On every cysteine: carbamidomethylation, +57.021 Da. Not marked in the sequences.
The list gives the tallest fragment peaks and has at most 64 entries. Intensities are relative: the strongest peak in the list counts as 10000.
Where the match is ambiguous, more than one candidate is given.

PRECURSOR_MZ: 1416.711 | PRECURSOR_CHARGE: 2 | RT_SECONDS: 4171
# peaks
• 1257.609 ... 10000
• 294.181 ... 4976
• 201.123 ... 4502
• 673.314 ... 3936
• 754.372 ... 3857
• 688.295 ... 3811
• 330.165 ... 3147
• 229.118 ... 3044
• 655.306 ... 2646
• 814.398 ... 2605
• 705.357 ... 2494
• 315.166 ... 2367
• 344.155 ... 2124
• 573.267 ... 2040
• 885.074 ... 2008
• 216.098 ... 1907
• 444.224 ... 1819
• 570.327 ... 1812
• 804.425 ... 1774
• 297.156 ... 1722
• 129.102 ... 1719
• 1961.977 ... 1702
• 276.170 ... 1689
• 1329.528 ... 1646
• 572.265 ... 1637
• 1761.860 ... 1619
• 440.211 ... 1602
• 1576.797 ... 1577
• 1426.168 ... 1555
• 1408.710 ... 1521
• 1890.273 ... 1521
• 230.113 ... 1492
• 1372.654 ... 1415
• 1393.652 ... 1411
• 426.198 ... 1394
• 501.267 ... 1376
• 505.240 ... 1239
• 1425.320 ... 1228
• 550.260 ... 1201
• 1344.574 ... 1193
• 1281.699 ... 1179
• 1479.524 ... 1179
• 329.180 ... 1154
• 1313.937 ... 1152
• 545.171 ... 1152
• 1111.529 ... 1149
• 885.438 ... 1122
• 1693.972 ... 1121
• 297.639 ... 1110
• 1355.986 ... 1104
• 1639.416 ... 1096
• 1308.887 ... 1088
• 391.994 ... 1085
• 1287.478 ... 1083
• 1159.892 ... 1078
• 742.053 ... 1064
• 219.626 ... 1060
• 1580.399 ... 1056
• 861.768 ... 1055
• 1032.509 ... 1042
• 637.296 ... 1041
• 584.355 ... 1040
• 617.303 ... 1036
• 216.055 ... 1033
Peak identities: 129.102 = y1-H2O; 201.123 = a2; 216.098 = internal NT; 229.118 = b2; 230.113 = internal TQ; 276.170 = y2-H2O; 294.181 = y2; 297.156 = internal NTV-H2O; 315.166 = internal NTV; 330.165 = b3; 344.155 = internal TQN; 440.211 = b4-H2O; 444.224 = internal PQFA; 505.240 = internal NFKD; 570.327 = y4; 572.265 = b5; 573.267 = internal PQFAE; 655.306 = b6-H2O; 673.314 = b6; 688.295 = internal PQFAED; 754.372 = b7-H2O; 814.398 = y6; 885.438 = y7; 1032.509 = y8; 1257.609 = y10; 1372.654 = y11; 1761.860 = y14; 1961.977 = y16
Proposed sequence: DLTQNTVVSINFKDPQFAEDYIFK
Assignment confidence: near certain, 99%
Close rivals: none in contention
Theoretical neutral mass: 2831.4018 Da
Bond coverage: 13 of 23
Protein's organism: Homo sapiens
Observed mass: 2831.407 Da

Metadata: Origin (species): Homo sapiens. The sample: clinical group: histologically normal; time: fetal; material: ovary; extract: basic reversed-phase peptide fractionation; method: basic reversed-phase fractionation, LTQ Orbitrap Elite; fraction: 16. Proteolysis was carried out with trypsin. Tandem mass spectra were obtained by HCD.